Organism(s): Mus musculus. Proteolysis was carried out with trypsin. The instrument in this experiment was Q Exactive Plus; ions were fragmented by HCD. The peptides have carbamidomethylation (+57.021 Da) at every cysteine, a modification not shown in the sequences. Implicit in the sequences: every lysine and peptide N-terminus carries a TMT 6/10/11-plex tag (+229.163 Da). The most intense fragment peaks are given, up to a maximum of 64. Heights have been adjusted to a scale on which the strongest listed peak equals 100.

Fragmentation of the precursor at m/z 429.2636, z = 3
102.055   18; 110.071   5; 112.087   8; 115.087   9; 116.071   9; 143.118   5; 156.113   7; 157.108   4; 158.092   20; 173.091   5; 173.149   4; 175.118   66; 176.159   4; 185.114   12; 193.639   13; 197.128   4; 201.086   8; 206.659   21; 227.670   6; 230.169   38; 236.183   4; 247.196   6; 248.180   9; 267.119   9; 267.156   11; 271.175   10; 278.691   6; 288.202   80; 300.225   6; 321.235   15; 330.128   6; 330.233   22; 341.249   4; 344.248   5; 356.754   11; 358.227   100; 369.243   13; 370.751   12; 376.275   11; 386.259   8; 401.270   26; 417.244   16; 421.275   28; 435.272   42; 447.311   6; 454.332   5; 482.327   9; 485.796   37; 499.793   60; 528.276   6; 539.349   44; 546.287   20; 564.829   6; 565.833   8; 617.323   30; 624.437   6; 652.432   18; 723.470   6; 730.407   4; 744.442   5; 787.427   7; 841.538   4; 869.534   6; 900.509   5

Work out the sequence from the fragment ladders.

From precursor m/z 429.2636 and charge 3+, the neutral mass comes to 1284.769 Da.

y fragments, read from the C-terminus, starting with one water and one proton (19.018):
y1 175.118: +156.100 = R
y2 288.202: +113.084 = L/I
y3 417.244: +129.042 = E
y4 546.287: +129.043 = E
y5 617.323: +71.036 = A
y6 730.407: +113.084 = L/I
y7 787.427: +57.020 = G
y8 900.509: +113.082 = L/I
Interval from the last y ion to the full peptide (MH+): 385.27 = R with the terminal +229.16

With a calculated mass of 1284.772 Da, RIGLAEEIR is the matched peptide. Caveat: nothing in these steps tells L from I.

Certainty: secure, 99%
Fragment annotation: imm E (102.055), imm R-NH3 (112.087), y1-H2O (157.108), y1-NH3 (158.092), internal-AE-CO (173.091), y1 (175.118), b1^2 (193.639), internal-AE (201.086), whole tag (230.169), y2-NH3 (271.175), b3^2 (278.691), y2 (288.202), internal-AEE (330.128), b5^2 (370.751), y3 (417.244), b6^2 (435.272), b2-NH3 (482.327), b7^2 (499.793), y4-H2O (528.276), b3-NH3 (539.349), y4 (546.287), y5 (617.323), b4-NH3 (652.432), b5-NH3 (723.470), y6 (730.407), y7 (787.427), a6 (841.538), b6 (869.534), y8 (900.509)